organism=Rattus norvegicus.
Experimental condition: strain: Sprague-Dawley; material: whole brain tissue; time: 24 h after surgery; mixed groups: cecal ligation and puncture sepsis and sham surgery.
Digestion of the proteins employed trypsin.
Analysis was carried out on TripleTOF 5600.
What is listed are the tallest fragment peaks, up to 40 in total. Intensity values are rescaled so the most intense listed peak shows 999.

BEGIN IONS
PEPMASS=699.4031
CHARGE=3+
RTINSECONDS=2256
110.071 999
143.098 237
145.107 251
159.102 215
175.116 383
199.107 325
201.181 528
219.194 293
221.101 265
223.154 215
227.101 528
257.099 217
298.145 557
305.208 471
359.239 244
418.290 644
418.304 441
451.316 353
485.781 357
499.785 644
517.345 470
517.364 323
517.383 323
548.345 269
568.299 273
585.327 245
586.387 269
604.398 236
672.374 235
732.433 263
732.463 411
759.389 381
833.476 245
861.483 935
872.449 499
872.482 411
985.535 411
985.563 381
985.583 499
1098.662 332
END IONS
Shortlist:
1. (itraq8)-LVSQEHLLLSSPEALR, high
Elemental formula: C86[13C]7H158N25[15N]O28
Precursor mass error: -3.3 ppm
Explained intensity: 53%
Bonds covered: 13 of 15
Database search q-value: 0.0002
Protein's organism: Rattus norvegicus
Neutral mass: 2095.187 Da
Residues whose order the peaks leave open: P12-E13, A14-L15
Peak annotations:
- 110.071: Imm-H
- 861.483: b_5
- 418.290: b_1
- 499.785: b_6++
- 227.101: int PE
- 732.463: b_4
- 872.482: y_8
- 175.116: y_1
- 759.389: y_7
- 985.563: y_9
- 1098.662: y_10
- 199.107: int PE-CO
- 517.364: b_2
- 568.299: y_5-NH3
- 586.387: b_3-H2O
- 585.327: y_5
- 359.239: y_3
- 604.398: b_3
- 672.374: y_6